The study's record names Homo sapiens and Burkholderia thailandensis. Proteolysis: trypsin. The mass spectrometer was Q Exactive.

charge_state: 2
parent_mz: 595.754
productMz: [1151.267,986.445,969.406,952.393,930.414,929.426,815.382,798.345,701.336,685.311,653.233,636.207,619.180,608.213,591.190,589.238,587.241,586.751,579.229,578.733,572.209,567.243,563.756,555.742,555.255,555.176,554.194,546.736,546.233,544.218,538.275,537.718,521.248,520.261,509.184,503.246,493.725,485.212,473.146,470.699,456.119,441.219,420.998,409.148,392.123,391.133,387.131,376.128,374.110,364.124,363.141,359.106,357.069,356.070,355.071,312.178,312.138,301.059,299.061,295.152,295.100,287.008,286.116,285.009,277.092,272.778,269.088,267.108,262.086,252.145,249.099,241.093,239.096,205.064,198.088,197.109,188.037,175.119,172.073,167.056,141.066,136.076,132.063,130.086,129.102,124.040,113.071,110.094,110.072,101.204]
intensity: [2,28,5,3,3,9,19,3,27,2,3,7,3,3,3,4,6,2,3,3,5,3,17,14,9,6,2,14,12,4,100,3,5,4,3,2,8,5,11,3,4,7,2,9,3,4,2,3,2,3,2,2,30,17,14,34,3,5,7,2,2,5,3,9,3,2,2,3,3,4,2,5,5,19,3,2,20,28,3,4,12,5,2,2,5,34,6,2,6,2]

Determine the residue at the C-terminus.
It is arginine (R).

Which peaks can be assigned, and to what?
175.119: y_1+ +R
312.178: y_2+ +H
441.219: y_3+ +E
538.275: y_4+ +P
701.336: y_5+ +Y
815.382: y_6+ +N
929.426: y_7+ +N
986.445: y_8+ +G
493.725: y_8++
567.243: y_9++ +M(+15.99)
205.064: b_2+ +GM(+15.99)
262.086: b_3+ +G
376.128: b_4+ +N
653.233: b_6+ +NY
295.152: y_2-NH3+
520.261: y_4-H2O+
521.248: y_4-NH3+
798.345: y_6-NH3+
485.212: y_8-NH3++
141.066: b_2-CH4SO+
198.088: b_3-CH4SO+
359.106: b_4-NH3+
473.146: b_5-NH3+
589.238: b_6-CH4SO+
636.207: b_6-NH3+
952.393: b_9-CH4SO+
563.756: p-CH4SO++
586.751: p-H2O++
587.241: p-NH3++
172.073: internal GN
249.099: internal EH-H2O
267.108: internal EH
286.116: internal GNN
110.072: imm(H)
136.076: imm(Y)

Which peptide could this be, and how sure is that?
GM(+15.99)GNNYPEHR (prob. 99%)

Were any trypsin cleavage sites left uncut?
The peptide contains none.

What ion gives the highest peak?
m/z 538.275 = y_4+; the last 4 residues (PEHR), charge 1+.